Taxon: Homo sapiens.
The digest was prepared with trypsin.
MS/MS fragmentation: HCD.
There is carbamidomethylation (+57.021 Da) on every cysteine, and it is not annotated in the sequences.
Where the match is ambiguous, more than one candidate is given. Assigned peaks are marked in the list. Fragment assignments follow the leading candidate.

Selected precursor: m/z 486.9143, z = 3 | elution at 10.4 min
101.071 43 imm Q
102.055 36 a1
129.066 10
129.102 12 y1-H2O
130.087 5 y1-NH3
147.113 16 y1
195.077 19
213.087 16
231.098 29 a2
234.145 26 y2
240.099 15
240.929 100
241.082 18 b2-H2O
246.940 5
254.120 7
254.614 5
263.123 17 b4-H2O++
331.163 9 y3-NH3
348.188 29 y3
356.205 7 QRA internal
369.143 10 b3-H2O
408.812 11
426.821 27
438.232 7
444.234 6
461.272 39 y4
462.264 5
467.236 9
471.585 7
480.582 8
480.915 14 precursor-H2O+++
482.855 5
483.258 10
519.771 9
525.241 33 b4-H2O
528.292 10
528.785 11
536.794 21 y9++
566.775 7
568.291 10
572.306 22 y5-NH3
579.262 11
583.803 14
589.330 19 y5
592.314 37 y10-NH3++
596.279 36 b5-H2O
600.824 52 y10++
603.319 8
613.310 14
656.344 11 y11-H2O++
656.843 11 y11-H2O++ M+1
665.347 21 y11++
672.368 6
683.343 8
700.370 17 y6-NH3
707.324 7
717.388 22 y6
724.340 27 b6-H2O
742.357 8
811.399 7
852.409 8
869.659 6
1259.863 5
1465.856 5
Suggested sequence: EEQRAQQQLNSK - 0.99
PTMs: none
Formula: C58H99N21O23
Precursor error: -0.8 ppm
Share of listed intensity explained: 60%
Bonds covered: 9 of 11
Protein: STE20-like serine/threonine-protein kinase (SLK, Q9H2G2)
Location: 840-851
Species: Homo sapiens
Stretches of unproven order: R4-Q6